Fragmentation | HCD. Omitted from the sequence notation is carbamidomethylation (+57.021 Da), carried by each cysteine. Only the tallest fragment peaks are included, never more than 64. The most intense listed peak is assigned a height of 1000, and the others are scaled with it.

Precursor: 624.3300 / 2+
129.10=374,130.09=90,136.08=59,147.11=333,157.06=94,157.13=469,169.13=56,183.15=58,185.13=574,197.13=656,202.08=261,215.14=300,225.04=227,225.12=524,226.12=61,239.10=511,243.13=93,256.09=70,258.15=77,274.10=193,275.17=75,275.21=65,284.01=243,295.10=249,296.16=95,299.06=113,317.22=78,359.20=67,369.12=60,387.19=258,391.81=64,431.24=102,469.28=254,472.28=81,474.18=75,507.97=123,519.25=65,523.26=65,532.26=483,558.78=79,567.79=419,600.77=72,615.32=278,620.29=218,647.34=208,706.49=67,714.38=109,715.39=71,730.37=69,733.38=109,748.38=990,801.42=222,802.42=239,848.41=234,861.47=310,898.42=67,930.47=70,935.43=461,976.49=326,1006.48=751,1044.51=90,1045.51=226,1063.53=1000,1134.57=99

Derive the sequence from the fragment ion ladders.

The precursor sits at m/z 624.3300 with charge 2+, so the neutral mass is 1246.645 Da.

Start at 19.018 (water plus a proton) and follow the y series from the C-terminus:
y1 147.11: +128.09 = K
y2 275.21: +128.10 = K
y 647.34: +372.13 = a gap, left open
y 748.38: +101.04 = T
y 861.47: +113.09 = L/I
y 976.49: +115.02 = D
y 1063.53: +87.04 = S
y 1134.57: +71.04 = A
Delta mass, final y ion to intact peptide (MH+): 113.08 = L/I

b ladder, read from the N-terminal end, beginning with a proton (1.007):
b2 185.13: +184.12 = a gap that fits A + L/I (order open)
b4 387.19: +202.06 = a gap that fits A + M, or D + S (order open)

Reading, N- to C-terminus: LASDLT{372.13}KK (unresolved stretches are given as masses). I and L are not distinguished.

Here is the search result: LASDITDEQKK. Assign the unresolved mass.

DEQ weighs 372.128, for the gap of 372.13.
Its calculated mass is 1246.640 Da, and the precursor gives 1246.645.

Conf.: firm
Matched peaks:
y1 +K	147.11
y2 +K	275.21
y5 +DEQ	647.34
y6 +T	748.38
y7 +I	861.47
y7 2+	431.24
y8 +D	976.49
y9 +S	1063.53
y9 2+	532.26
y10 +A	1134.57
y10 2+	567.79
b2 +LA	185.13
b4 +SD	387.19
y1-H2O	129.10
y1-NH3	130.09
y6-H2O	730.37
y9-H2O	1045.51
y9-H2O 2+	523.26
y10-H2O 2+	558.78
a2	157.13
precursor-H2O 2+	615.32
internal IT-H2O	197.13
internal IT	215.14
internal ASD-H2O	256.09
internal ASD	274.10